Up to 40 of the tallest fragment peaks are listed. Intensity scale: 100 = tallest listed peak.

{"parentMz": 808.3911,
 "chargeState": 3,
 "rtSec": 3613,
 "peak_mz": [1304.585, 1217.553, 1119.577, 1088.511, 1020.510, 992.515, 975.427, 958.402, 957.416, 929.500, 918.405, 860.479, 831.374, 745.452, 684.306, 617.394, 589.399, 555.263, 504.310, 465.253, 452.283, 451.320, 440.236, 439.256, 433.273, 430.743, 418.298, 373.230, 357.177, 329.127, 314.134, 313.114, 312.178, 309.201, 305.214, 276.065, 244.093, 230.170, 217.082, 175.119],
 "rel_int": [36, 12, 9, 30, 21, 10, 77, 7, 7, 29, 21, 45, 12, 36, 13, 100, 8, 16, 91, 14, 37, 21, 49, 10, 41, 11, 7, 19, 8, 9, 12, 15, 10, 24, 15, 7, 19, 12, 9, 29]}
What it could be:
  (+304.21)-QALQDC(+57.02)VSELGSFEDQHR, 99%
Monoisotopic mass: 2422.1508 Da | Precursor error: +0.3 ppm | Matched intensity: 77% | Cleavages seen: 17 of 17 | From protein: Spectrin repeat containing nuclear envelope protein 1 (Syne1, A0ABK0LEP2) | Position in protein: 2496-2513 | Measured neutral mass: 2422.151 Da
Marked peaks: 175.119 y1 +R, 312.178 y2 +H, 440.236 y3 +Q, 555.263 y4 +D, 684.306 y5 +E, 831.374 y6 +F, 918.405 y7 +S, 975.427 y8 +G, 1088.511 y9 +L, 1217.553 y10 +E, 1304.585 y11 +S, 433.273 b1 +(+304.21)-Q, 504.310 b2 +A, 617.394 b3 +L, 745.452 b4 +Q, 860.479 b5 +D, 1020.510 b6 +C(+57.02), 1119.577 b7 +V, 957.416 y8-H2O, 958.402 y8-NH3, 589.399 a3, 992.515 a6, 217.082 int SE, 244.093 int QD, 276.065 int DC(+57.02), 357.177 int LQD, 305.214 cleaved tag

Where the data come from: This one is from Rattus norvegicus. The sample: material: whole brain. Cleaved with trypsin. MS instrument: Orbitrap Fusion | fragmentation: HCD.